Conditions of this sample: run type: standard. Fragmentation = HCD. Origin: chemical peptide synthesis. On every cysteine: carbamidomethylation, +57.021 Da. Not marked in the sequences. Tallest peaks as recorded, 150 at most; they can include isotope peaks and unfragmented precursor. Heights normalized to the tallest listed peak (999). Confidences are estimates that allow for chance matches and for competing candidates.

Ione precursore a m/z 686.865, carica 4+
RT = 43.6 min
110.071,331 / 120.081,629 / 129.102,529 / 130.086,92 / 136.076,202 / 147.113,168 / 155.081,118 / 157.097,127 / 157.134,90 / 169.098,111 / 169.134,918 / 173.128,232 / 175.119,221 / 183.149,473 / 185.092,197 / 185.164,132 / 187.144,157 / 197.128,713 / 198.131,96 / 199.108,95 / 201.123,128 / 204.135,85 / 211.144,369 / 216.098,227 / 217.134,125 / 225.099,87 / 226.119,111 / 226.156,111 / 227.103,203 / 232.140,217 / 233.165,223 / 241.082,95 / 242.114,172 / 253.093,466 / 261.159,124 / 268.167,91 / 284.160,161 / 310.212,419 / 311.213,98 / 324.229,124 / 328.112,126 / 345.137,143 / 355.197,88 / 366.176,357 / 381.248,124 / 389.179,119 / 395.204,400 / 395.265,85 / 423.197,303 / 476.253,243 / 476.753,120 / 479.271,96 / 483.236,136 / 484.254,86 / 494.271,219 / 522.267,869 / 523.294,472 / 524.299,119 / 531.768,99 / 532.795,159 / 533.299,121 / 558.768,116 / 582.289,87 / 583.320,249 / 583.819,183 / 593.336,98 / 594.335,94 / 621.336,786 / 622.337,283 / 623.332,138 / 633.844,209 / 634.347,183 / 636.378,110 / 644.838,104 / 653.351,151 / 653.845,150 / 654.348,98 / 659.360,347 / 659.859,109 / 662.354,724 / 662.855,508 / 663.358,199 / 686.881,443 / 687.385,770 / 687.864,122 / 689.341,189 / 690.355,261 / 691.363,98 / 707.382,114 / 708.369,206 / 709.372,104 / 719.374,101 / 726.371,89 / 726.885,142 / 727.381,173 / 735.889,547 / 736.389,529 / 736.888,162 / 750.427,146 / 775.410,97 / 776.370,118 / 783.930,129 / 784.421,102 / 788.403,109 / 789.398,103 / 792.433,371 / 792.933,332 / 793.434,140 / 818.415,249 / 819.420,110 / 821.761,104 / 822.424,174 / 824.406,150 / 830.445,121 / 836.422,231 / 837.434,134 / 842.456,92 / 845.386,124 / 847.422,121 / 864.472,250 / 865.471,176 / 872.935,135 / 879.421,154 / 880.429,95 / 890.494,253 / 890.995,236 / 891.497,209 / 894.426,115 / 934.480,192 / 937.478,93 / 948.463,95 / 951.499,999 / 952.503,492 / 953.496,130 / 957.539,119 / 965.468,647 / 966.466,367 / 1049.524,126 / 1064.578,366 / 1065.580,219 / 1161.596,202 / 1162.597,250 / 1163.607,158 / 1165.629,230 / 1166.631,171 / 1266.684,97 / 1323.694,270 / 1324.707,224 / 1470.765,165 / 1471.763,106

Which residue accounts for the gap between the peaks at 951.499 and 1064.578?
The gap amounts to 113.079; the matching residue is leucine or isoleucine (L/I) at residue mass 113.084.

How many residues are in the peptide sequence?
The peptide has 25 residues.

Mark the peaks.
H immonium at 110.07 | F immonium at 120.08 | int(GV-CO) at 129.10 | Y immonium at 136.08 | int(GV) at 157.10 | int(PV-CO) at 169.13 | int(IS-CO) at 173.13 | y1 at 175.12 | int(PV) at 197.13 | int(PV) isotope at 198.13 | int(EP-CO) at 199.11 | int(IS) at 201.12 | int(SQ) at 216.10 | a2 at 225.10 | int(EP) at 227.10 | y2 at 232.14 | int(LF-CO) at 233.17 | b2 at 253.09 | int(LF) at 261.16 | int(PVL) at 310.21 | int(PVL) isotope at 311.21 | int(SQE) at 345.14 | b3 at 366.18 | y3 at 395.20 | b4 at 423.20 | y8++ at 476.25 | y8++ isotope at 476.75 | b9++ at 483.24 | a5 at 494.27 | b5 at 522.27 | y4 at 523.29 | y4 isotope at 524.30 | b10++ at 531.77 | y9++ at 532.80 | y9++ isotope at 533.30 | y10++ at 583.32 | y10++ isotope at 583.82 | a6 at 593.34 | b6 at 621.34 | b6 isotope at 622.34 | y11++ at 633.84 | y11++ isotope at 634.35 | y5 at 636.38 | y12-H2O++ at 653.35 | y12++ at 662.35 | y12++ isotope at 662.86 | y12++ 2nd isotope at 663.36 | b7-H2O at 690.36 | b7-H2O isotope at 691.36 | b7 at 708.37 | b7 isotope at 709.37 | y13-H2O++ at 726.89 | y13-NH3++ at 727.38 | y13++ at 735.89 | y13++ isotope at 736.39 | y13++ 2nd isotope at 736.89 | y6 at 750.43 | y14++ at 792.43 | y14++ isotope at 792.93 | y14++ 2nd isotope at 793.43 | b8-H2O at 818.42 | b8-H2O isotope at 819.42 | b8 at 836.42 | y7 at 864.47 | y7 isotope at 865.47 | y16++ at 890.49 | y16++ isotope at 891.00 | y16++ 2nd isotope at 891.50 | y8-NH3 at 934.48 | a9 at 937.48 | y8 at 951.50 | y8 isotope at 952.50 | b9 at 965.47 | b9 isotope at 966.47 | y9 at 1064.58 | y9 isotope at 1065.58 | b11 at 1161.60 | b11 isotope at 1162.60 | b11 2nd isotope at 1163.61 | y10 at 1165.63 | y10 isotope at 1166.63 | y11 at 1266.68 | y12 at 1323.69 | y12 isotope at 1324.71 | y13 at 1470.77 | y13 isotope at 1471.76

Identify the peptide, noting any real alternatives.
DHIGVVSQEPVLFGTTISNNIKYGR
Confidence: very strong

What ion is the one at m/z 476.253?
m/z 476.253 is identified as y8++, representing the last 8 residues (SNNIKYGR), charge 2+.

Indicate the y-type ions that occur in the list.
y1, y2, y3, y4, y5, y6, y7, y8, y9, y10, y11, y12, y13, y14 and y16.

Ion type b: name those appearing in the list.
b2, b3, b4, b5, b6, b7, b8, b9, b10 and b11.